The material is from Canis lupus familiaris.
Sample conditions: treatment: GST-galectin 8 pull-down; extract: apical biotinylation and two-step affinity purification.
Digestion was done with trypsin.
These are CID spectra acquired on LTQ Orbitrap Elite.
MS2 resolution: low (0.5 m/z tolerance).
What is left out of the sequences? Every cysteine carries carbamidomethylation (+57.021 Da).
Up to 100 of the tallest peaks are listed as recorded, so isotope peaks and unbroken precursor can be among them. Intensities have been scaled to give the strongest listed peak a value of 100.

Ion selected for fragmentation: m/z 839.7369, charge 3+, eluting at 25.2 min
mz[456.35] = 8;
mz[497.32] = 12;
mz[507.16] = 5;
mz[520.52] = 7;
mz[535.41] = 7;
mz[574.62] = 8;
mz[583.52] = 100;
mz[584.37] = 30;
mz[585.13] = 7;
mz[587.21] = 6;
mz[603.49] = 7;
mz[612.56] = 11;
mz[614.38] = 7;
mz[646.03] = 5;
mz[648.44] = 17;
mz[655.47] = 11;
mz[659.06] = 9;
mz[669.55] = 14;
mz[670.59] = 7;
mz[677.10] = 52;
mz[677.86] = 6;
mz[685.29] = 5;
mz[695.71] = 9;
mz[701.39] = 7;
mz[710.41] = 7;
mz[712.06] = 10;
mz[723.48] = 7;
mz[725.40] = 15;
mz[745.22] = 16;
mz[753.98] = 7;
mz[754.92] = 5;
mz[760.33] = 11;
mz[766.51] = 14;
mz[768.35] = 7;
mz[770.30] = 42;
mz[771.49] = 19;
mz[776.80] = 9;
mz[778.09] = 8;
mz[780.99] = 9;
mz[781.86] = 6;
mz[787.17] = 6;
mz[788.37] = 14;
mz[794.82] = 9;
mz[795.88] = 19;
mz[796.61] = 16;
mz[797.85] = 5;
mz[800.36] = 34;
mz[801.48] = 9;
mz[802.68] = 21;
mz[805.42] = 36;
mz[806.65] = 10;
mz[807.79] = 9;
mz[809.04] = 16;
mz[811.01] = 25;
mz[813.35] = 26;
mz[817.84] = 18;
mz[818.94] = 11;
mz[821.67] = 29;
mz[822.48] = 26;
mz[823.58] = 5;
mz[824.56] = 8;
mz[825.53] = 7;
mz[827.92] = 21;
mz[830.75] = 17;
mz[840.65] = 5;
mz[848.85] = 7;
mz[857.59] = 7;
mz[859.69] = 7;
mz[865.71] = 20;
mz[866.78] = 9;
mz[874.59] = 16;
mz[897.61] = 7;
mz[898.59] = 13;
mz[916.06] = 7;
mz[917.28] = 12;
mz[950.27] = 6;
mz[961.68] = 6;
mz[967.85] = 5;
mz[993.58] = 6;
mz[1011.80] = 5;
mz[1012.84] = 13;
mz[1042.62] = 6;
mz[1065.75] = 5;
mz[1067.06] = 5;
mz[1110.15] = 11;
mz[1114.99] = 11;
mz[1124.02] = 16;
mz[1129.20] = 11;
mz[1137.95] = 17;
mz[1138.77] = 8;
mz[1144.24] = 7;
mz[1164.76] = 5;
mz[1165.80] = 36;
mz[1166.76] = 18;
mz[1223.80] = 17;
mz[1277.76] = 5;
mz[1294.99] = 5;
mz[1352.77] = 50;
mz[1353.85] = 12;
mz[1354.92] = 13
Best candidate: SRPQDTPDPTQEPGPGSPGGSSLPR
Match probability: 99%
PTMs: none | Formula: C104H165N33O40 | Error: -0.1 ppm | Bond coverage: 10 of 24 | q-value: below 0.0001 | Protein: Piezo type mechanosensitive ion channel component 1 (PIEZO1, A0A8P0NKZ3) | Location: 1496-1520 | Taxon: Canis lupus | Residues the ladder does not order: S1-R2, P3-D5, P7-T10, P15-G16, P18-R25
Assignments: 770.30 [y8]; 857.59 [y9]; 1011.80 [y11]; 1165.80 [y13]; 583.52 [y13^2]; 712.06 [y15^2]; 917.28 [y19^2]; 967.85 [y20^2]; 1137.95 [y23^2]; 1223.80 [b11]; 612.56 [b11^2]; 1352.77 [b12]; 677.10 [b12^2]; 725.40 [b13^2]; 874.59 [b17^2]; 655.47 [y7-H2O]; 865.71 [b17-H2O^2]; 811.01 [y17^2 or y24^3]; 771.49 [y8 isotope]; 1166.76 [y13 isotope]; 1353.85 [b12 isotope]